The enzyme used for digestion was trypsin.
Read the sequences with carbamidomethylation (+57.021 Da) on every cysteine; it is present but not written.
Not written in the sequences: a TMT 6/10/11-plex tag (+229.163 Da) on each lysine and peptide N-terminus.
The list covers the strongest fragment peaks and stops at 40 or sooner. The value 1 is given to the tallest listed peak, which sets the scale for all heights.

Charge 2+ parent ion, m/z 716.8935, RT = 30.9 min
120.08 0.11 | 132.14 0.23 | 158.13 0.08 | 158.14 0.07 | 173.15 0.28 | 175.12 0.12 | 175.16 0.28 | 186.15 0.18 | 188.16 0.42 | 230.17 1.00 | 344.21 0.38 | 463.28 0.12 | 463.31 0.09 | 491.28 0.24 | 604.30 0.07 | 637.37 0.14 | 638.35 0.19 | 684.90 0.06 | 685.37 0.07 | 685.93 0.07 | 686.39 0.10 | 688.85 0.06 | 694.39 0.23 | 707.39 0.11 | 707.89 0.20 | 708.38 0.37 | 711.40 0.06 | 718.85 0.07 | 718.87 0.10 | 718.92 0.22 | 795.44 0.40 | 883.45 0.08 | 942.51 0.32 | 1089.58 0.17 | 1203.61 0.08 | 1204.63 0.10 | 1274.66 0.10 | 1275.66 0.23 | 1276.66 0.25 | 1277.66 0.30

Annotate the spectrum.
y2 +SK = 463.31; y4 +SS = 637.37; y5 +G = 694.39; y6 +T = 795.44; y7 +F = 942.51; y8 +F = 1089.58; b1 +N = 344.21; b2 +F = 491.28; b3 +F = 638.35; b6 +TGS = 883.45; a2 = 463.28; precursor-H2O++ = 707.89; precursor-NH3++ = 708.38; Imm-F = 120.08; whole tag = 230.17

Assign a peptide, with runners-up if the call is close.
NFFTGSSSK (prob. 99%)

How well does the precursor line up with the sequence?
Calculated m/z: 716.8955; error: -2.7 ppm.

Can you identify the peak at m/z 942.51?
That peak, m/z 942.51, is y7: the last 7 residues (FTGSSSK), charge 1+.

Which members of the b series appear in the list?
b1, b2, b3 and b6.